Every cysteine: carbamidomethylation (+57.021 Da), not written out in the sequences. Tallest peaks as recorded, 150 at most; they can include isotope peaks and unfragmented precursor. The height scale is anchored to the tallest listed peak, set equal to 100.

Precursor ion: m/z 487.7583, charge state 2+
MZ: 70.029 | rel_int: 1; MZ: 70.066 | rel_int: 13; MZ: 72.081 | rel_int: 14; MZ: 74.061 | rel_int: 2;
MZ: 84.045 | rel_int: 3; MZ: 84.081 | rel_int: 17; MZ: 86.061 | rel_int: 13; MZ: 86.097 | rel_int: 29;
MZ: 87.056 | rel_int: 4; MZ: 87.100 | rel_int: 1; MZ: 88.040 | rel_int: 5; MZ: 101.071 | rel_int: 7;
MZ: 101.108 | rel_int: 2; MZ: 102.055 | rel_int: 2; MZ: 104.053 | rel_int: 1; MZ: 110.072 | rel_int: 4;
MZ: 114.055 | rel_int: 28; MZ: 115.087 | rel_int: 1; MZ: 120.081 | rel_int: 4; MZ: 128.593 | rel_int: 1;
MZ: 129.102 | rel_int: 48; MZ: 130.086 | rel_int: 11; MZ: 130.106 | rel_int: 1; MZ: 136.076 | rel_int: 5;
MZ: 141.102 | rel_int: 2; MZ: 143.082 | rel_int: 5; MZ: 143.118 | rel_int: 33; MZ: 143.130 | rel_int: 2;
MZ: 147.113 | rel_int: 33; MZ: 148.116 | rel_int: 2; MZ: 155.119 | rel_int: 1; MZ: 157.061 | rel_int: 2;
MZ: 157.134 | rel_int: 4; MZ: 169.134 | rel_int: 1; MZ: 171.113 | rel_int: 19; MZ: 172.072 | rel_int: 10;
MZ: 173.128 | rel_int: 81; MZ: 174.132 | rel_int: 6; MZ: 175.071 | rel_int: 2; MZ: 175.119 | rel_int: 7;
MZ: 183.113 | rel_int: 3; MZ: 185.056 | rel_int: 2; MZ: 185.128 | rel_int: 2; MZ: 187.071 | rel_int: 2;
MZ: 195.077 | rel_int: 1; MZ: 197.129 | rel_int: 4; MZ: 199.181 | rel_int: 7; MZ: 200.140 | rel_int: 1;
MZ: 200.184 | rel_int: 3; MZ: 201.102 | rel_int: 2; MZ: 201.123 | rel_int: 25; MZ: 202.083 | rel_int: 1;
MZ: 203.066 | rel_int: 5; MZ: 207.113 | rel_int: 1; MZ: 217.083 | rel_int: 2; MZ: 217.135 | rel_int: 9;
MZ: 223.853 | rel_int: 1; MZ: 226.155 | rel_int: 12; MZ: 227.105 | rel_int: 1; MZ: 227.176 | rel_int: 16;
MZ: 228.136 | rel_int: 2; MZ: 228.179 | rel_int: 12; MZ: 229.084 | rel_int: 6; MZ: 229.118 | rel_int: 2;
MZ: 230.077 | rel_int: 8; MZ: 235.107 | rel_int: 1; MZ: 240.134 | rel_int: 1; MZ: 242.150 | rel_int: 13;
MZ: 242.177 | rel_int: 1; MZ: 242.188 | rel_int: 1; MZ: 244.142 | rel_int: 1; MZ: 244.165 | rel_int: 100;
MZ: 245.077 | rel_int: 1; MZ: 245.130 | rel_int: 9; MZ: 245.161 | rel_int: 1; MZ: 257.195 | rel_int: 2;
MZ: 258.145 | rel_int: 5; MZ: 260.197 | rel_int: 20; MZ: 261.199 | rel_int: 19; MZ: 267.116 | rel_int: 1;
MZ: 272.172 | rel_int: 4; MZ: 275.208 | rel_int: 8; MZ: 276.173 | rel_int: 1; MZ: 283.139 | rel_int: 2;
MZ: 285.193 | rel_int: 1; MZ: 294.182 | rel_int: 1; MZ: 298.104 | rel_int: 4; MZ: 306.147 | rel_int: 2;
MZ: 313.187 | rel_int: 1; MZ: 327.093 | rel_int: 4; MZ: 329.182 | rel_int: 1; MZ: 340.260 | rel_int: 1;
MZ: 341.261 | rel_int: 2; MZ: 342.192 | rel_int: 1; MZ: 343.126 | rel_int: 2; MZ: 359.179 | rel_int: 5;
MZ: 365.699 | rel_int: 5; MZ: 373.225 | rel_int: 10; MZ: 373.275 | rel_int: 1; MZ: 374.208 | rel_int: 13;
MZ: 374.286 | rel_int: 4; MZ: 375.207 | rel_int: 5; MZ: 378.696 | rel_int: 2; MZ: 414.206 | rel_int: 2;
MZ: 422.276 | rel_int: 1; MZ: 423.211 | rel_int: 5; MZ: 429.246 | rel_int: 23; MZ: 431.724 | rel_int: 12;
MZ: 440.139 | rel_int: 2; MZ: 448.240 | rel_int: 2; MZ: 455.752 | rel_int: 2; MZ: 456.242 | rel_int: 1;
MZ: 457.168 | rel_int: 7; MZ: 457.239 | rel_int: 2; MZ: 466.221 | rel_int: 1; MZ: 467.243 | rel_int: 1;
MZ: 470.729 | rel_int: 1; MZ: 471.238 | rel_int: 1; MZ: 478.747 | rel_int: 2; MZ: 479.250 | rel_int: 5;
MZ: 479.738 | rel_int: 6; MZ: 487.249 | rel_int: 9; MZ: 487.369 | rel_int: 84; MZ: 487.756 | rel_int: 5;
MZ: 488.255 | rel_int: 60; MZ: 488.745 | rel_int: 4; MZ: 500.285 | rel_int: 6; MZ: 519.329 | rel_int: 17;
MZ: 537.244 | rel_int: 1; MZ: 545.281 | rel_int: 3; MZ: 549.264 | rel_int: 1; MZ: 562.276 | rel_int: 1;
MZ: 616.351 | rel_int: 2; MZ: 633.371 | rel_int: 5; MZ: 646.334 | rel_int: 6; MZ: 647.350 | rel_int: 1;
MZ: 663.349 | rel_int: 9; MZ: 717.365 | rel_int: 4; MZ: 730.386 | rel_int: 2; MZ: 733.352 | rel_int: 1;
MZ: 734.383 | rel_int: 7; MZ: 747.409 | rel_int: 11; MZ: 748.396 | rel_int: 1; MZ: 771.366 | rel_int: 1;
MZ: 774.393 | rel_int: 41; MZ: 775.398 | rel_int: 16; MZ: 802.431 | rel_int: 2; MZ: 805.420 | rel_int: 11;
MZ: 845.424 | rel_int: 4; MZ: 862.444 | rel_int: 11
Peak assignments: imm P = 70.066, imm V = 72.081, a1 = 74.061, imm L/I = 86.097, imm L/I+i = 87.100, a2 = 173.128, a2+i = 174.132, y1 = 175.119, b2-H2O = 183.113, b2 = 201.123, internal VGA = 228.136, b3-H2O = 240.134, b3 = 258.145, y2 = 272.172, b4 = 329.182, y7-H2O^2 = 378.696, precursor-NH3^2 = 479.250, precursor^2 = 487.756, y4 = 545.281, y5 = 646.334, y6 = 717.365, y7 = 774.393, y7+i = 775.398
Best candidate: TVGATCLPR 99%
PTMs: only the fixed ones
Molecular formula: C40H71N13O13S
Calculated mass: 973.5015 Da
Mass error: +0.6 ppm
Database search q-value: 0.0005
Source protein: T-complex protein 1 subunit theta (PSYICH_LOCUS4085, A0A9P0CHY5)
Protein's organism: Psylliodes chrysocephalus
Order not fixed by the main ion series: T1-V2, C6-L7

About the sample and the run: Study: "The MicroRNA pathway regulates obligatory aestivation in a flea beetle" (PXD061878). The specimen is from Psylliodes chrysocephalus. Sample conditions: material: whole body, adult females (pool of 4). The protease used was trypsin. Instrument: Q Exactive, HCD.